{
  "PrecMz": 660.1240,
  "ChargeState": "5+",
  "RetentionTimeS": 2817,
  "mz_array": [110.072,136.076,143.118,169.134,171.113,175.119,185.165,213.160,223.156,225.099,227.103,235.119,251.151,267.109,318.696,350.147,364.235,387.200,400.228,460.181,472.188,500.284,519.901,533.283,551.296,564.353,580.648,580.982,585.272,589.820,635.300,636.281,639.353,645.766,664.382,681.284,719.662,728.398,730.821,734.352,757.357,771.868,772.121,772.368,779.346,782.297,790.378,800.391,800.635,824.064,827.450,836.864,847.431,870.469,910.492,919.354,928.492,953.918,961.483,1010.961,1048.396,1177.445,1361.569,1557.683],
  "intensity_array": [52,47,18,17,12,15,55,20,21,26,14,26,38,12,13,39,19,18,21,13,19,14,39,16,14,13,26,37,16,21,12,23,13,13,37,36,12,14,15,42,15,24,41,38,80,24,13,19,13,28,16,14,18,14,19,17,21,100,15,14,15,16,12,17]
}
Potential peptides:
#1 VLSHNLYTVLHIPHDPVALEEHFRDDDD 99%
Modifications: none
Molecular formula: C147H218N40O47
Calculated monoisotopic mass: 3295.5898 Da
Precursor mass error: -1.9 ppm
Explained intensity: 71%
Source protein: Differentially expressed in FDCP 6 homolog (DEF6, Q9H4E7)
Protein's organism: Homo sapiens
Observed mass: 3295.584 Da
Order taken from the database: V1-L2, S3-N5, P13-H14, F23-D28
Peaks accounted for: 953.918 y16^2, 779.346 y13^2, 185.165 a2, 110.072 Imm-H, 136.076 Imm-Y, 519.901 y13^3, 350.147 int(PHD), 251.151 int(LH), 664.382 b6, 580.982 b15^3 M+1, 681.284 y11^2, 824.064 y21^3, 580.648 b15^3, 235.119 int(PH), 225.099 int(SH), 782.297 y6, 636.281 y16^3, 928.492 b8, 223.156 int(LH-28), 213.160 b2, 364.235 int(LHI), 143.118 int(VA-28), 919.354 y7, 1557.683 y13, 533.283 b5-18, 1177.445 y9, 827.450 b7, 757.357 y19^3, 1048.396 y8, 730.821 y12^2, 870.469 b15^2, 836.864 y14^2, 551.296 b5, 790.378 y20^3, 460.181 y7^2, 639.353 b11^2, 645.766 y10^2, 171.113 int(VA), 267.109 int(EH), 1361.569 y11, 719.662 y18^3

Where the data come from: Species sampled: Homo sapiens. The experiment used HCD for fragmentation.